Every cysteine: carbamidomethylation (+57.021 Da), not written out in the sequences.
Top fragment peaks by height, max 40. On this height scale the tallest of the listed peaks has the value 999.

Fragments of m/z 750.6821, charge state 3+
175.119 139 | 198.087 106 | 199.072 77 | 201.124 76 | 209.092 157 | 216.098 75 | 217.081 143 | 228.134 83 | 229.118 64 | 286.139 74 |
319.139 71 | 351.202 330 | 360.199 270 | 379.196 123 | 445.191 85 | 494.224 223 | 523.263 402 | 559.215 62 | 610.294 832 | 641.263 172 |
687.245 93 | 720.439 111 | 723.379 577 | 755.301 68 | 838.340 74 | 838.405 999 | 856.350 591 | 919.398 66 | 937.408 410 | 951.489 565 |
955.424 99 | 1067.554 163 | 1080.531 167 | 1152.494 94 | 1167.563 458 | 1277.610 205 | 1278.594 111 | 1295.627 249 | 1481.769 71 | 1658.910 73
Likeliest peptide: [Gln->pyro-Glu]-QPGLDM[Oxidation]NTVQSELDLSYGQR
Estimated confidence: 99%
PTMs: cyclisation to pyroglutamate on the N-terminus and oxidation on M6 | Molecular formula: C94H148N26O36S | Calculated monoisotopic mass: 2249.0270 Da | Error: -1.1 ppm | Bonds covered: 16 of 19 | Precursor neutral mass: 2249.024 Da | Stretches of unproven order: Q1-P2, G3-L4, G18-Q19
What each peak is: 175.119 is y1 | 198.087 is int(NT-H2O) | 199.072 is int(SE-H2O) | 201.124 is int(TV) | 209.092 is b2 | 216.098 is int(NT) | 217.081 is int(SE) | 228.134 is int(VQ) | 229.118 is int(LD) | 286.139 is int(GLD) | 351.202 is a4 | 360.199 is y3 | 379.196 is b4 | 445.191 is int(SELD) | 494.224 is b5 | 523.263 is y4 | 610.294 is y5 | 641.263 is b6 | 723.379 is y6 | 755.301 is b7 | 838.340 is b8-H2O | 838.405 is y7 | 856.350 is b8 | 937.408 is b9-H2O | 951.489 is y8 | 955.424 is b9 | 1080.531 is y9 | 1152.494 is b11-H2O | 1167.563 is y10 | 1277.610 is y11-H2O | 1278.594 is y11-NH3 | 1295.627 is y11

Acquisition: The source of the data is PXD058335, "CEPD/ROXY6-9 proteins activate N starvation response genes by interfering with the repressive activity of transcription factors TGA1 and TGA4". The sample derives from Arabidopsis thaliana. Experimental condition: strain: Col-0; material: root; treatment: biotin 150 µM, 1 h; extract: streptavidin pull-down of biotinylated proteins. Digest: trypsin. Acquisition was done on Q Exactive HF. Multiply charged fragments may be listed at their singly charged m/z, since the data were charge-deconvoluted.